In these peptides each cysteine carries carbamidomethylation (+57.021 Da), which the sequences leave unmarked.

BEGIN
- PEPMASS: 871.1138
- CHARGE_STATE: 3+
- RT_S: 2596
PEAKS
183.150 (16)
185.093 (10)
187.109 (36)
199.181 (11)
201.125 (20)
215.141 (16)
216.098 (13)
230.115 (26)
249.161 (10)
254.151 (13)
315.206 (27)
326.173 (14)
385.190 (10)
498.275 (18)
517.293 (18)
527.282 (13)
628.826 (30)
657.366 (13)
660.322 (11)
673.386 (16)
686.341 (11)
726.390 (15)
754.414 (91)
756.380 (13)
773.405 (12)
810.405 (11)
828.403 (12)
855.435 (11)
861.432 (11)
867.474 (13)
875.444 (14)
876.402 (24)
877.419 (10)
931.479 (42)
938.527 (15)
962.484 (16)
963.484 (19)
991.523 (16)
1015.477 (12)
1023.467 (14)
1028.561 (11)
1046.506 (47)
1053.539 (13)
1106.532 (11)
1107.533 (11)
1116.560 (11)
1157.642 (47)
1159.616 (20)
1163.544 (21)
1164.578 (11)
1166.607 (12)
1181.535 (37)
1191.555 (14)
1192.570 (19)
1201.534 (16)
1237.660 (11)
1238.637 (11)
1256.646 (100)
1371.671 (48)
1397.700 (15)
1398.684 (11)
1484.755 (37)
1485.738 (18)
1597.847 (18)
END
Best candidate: SVLTDNPTWIIDPIDGTTNFVHR [0.90]
Modifications: none; Precursor mass error: +4.5 ppm; Protein match: Inositol-1-monophosphatase (IMPA1, F6T4X6); Protein positions: 109-131; Observed mass: 2610.320 Da
Annotation: y11 at 1256.65 | y12 at 1371.67 | y9 at 1046.51 | y8 at 931.48 | y13 at 1484.76 | b2 at 187.11 | y11²⁺ at 628.83 | y14 at 1597.85 | internal-PTWI at 498.28 | y17²⁺ at 991.52 | internal-PTWIID at 726.39 | internal-IDP at 326.17 | y6-NH3 at 756.38 | y6 at 773.41 | y11-H2O at 1238.64 | y12²⁺ at 686.34 | b8-H2O at 810.41 | internal-PTW at 385.19

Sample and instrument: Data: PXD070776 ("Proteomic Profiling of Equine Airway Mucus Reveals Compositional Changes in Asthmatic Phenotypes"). The analysed material came from Equus caballus. The proteins were cleaved with trypsin. Run on Q Exactive HF, fragmented with HCD.